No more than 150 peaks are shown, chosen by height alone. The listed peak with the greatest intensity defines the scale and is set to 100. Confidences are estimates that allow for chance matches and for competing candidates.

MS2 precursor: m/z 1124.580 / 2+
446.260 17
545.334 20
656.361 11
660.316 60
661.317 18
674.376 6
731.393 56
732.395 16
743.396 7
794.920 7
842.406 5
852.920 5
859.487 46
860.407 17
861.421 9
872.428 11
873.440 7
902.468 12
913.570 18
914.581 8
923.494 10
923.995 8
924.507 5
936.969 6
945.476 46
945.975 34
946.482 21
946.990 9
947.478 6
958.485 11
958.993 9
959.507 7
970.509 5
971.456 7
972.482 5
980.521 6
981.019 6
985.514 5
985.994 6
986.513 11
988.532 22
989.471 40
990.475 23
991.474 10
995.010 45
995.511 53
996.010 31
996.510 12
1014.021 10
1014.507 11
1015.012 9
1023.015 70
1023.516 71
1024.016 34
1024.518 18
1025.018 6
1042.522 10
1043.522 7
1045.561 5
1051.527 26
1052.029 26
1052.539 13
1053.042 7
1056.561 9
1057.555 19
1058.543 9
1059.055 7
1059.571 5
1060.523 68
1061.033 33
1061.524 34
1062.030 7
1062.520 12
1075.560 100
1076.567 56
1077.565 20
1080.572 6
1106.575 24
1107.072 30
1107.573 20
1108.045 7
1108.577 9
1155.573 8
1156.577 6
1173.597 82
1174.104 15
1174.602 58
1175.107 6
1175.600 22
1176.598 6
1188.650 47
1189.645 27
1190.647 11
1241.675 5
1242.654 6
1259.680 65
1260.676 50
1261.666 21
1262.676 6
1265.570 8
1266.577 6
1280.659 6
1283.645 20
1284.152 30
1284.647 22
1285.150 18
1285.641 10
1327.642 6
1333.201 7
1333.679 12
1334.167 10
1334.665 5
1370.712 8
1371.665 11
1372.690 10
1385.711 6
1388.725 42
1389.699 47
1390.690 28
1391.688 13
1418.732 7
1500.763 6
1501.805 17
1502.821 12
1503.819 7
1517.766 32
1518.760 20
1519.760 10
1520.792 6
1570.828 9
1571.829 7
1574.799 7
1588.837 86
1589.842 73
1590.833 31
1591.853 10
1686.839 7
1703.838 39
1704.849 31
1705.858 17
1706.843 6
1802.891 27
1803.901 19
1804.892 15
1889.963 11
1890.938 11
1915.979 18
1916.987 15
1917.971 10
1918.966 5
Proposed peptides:
- MKVWDSLEALSEKGEVLEGK (confidence 0.99)
Monoisotopic mass: 2247.1457 Da
Backbone bonds with an ion: 17 of 19
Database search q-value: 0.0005
Precursor neutral mass: 2247.145 Da
Peak labels: [(1075.560, "y10"), (1588.837, "y15"), (1173.597, "b10"), (1589.842, "y15 13C"), (1023.516, "b18^2 13C"), (1023.015, "b18^2"), (1060.523, "b9"), (1259.680, "y12"), (660.316, "b5"), (1174.602, "b10 13C"), (731.393, "y7"), (1076.567, "y10 13C"), (995.511, "y18^2 13C"), (1260.676, "y12 13C"), (1188.650, "y11"), (945.476, "y17^2"), (859.487, "y8"), (995.010, "y18^2"), (1388.725, "y13"), (989.471, "b8"), (1703.838, "b15"), (945.975, "y17^2 13C"), (1024.016, "b18^2 13C2"), (1061.524, "b9 13C"), (1517.766, "b13"), (1704.849, "b15 13C"), (996.010, "y18^2 13C2"), (1590.833, "y15 13C2"), (1802.891, "b16"), (1189.645, "y11 13C"), (1052.029, "b19^2 13C"), (1051.527, "b19^2"), (990.475, "b8 13C"), (988.532, "y9"), (1175.600, "b10 13C2"), (946.482, "y17^2 13C2"), (1077.565, "y10 13C2"), (1518.760, "b13 13C"), (545.334, "y5"), (1803.901, "b16 13C"), (1057.555, "y10-H2O"), (661.317, "b5 13C"), (1024.518, "b18^2 13C3"), (1915.979, "b17"), (1705.858, "b15 13C2"), (1501.805, "y14"), (446.260, "y4"), (732.395, "y7 13C"), (1916.987, "b17 13C"), (1804.892, "b16 13C2"), (1052.539, "b19^2 13C2"), (1062.520, "b9 13C2"), (1502.821, "y14 13C"), (996.510, "y18^2 13C3"), (1014.507, "b18-NH3^2"), (958.485, "b17^2"), (986.513, "y18-NH3^2"), (1371.665, "b12-H2O"), (1190.647, "y11 13C2"), (656.361, "y6-H2O"), (1889.963, "y17"), (1519.760, "b13 13C2"), (991.474, "b8 13C2"), (1014.021, "b18-H2O^2"), (1015.012, "b18-NH3^2 13C"), (1570.828, "y15-H2O"), (1058.543, "y10-NH3"), (958.993, "b17^2 13C"), (946.990, "y17^2 13C3"), (1370.712, "y13-H2O"), (1155.573, "b10-H2O"), (971.456, "b8-H2O"), (1503.819, "y14 13C2"), (1686.839, "y16-NH3"), (1053.042, "b19^2 13C3"), (1571.829, "y15-H2O 13C"), (794.920, "y15^2"), (1574.799, "b14"), (674.376, "y6"), (936.969, "y17-NH3^2"), (1176.598, "b10 13C3"), (985.994, "y18-H2O^2"), (1156.577, "b10-H2O 13C"), (1242.654, "y12-NH3"), (970.509, "y9-H2O"), (1241.675, "y12-H2O")]

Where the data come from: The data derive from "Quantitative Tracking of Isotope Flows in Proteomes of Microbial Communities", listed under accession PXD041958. The study develops a proteomic stable isotope probing method that identifies and quantifies 15N incorporation into thousands of proteins from microbial community samples. It was validated with acid mine drainage biofilm standards of known 15N enrichment and then used to follow 15N flow from established into regrowing biofilms over time. These runs are repeat injections of one dynamic SIP sample at the first time point. Sample conditions: organism: acid mine drainage microbial community; material: biofilm; time: time point 0; setting: laboratory bioreactor, 40 °C, aerobic. The peptides come from proteins digested with trypsin. How were the spectra acquired? On LTQ Orbitrap Velos, using CID.